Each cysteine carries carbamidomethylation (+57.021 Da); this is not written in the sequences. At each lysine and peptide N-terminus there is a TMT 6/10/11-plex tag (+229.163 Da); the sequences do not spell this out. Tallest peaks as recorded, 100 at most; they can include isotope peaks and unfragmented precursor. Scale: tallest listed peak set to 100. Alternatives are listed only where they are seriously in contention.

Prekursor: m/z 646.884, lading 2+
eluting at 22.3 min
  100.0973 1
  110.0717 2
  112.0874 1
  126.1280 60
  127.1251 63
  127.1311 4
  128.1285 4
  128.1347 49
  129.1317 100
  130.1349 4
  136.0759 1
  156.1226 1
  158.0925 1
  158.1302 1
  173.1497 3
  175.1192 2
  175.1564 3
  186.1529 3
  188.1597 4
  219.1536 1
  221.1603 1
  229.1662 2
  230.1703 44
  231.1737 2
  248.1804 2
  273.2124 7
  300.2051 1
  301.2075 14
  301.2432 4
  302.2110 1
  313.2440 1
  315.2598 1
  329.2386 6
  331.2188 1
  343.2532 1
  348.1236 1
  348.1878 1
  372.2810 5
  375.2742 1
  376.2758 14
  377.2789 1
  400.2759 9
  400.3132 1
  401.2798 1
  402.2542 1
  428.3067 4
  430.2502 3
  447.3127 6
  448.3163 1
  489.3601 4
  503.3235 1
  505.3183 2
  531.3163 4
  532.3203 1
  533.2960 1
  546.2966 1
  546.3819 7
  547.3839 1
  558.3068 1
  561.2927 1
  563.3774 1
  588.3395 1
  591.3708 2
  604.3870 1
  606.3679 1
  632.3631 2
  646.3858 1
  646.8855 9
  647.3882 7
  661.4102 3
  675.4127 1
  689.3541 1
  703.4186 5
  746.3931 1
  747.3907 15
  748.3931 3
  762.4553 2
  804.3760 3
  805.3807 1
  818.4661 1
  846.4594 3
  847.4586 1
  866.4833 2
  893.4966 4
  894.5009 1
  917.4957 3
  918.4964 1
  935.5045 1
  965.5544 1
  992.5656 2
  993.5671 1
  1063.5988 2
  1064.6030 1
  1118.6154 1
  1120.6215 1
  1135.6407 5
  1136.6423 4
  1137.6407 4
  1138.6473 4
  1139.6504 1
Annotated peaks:
tag reporter: 126.1280
tag reporter: 127.1251
tag reporter: 127.1311
tag reporter: 128.1285
tag reporter: 128.1347
tag reporter: 129.1317
tag reporter: 130.1349
whole tag: 230.1703
whole tag 13C: 231.1737
a1+: 273.2124
b1+: 301.2075
b1+ 13C: 302.2110
int(MTD): 348.1236
a2+: 372.2810
y1+: 376.2758
y1+ 13C: 377.2789
b2+: 400.2759
b2+ 13C: 401.2798
y2+: 447.3127
y2+ 13C: 448.3163
a3+: 503.3235
b3+: 531.3163
b3+ 13C: 532.3203
y3+: 546.3819
y3+ 13C: 547.3839
b4+: 632.3631
precursor++: 646.8855
precursor++ 13C: 647.3882
y4+: 661.4102
b5+: 747.3907
b5+ 13C: 748.3931
y5+: 762.4553
a6+: 818.4661
b6+: 846.4594
b6+ 13C: 847.4586
y6+: 893.4966
y6+ 13C: 894.5009
b7+: 917.4957
b7+ 13C: 918.4964
y7+: 992.5656
y7+ 13C: 993.5671
First choice: AVMTDVAK
Estimated probability: 0.99
PTMs: only the fixed ones
Theoretical neutral mass: 1291.7576 Da
Intensity explained: 81%
Organism: Danio rerio
Stretches of unproven order: none

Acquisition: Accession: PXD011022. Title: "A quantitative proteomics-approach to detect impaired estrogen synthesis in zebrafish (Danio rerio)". Taxon: Danio rerio. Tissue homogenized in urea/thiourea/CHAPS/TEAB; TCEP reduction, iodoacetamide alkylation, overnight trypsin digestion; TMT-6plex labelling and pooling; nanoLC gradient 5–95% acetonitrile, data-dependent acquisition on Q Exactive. The sample: material: testis; time: 21 days exposure. Digestion: trypsin. Acquisition was done on Q Exactive.